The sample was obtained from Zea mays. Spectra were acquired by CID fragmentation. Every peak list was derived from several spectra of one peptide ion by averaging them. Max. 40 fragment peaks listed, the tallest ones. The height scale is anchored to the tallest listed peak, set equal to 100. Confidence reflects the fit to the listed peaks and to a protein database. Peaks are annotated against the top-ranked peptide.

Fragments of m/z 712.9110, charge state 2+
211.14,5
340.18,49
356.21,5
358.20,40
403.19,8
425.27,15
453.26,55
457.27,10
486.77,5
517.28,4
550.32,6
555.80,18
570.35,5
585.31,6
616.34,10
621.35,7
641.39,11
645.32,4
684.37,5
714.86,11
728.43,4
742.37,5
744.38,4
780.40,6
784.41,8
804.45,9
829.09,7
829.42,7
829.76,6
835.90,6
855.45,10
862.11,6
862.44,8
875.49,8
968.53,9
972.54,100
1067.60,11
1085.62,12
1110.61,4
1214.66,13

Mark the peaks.
358.20 is y4, 457.27 is y5 +V, 570.35 is y6 +I, 641.39 is y7 +A, 804.45 is y8 +Y, 875.49 is y9 +A, 972.54 is y10 +P, 486.77 is y10++, 1085.62 is y11 +L, 1214.66 is y12 +E, 211.14 is b2 +PL, 340.18 is b3 +E, 453.26 is b4 +L, 550.32 is b5 +P, 621.35 is b6 +A, 784.41 is b7 +Y, 855.45 is b8 +A, 968.53 is b9 +I, 1067.60 is b10 +V, 425.27 is a4, 356.21 is int. LEL, 403.19 is int. PAYA

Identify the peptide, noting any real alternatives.
PLELPAYAIVPGGK (0.99)

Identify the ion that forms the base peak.
mz=972.54; ion=y10; description=the last 10 residues (PAYAIVPGGK), charge 1+

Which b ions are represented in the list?
b2, b3, b4, b5, b6, b7, b8, b9 and b10.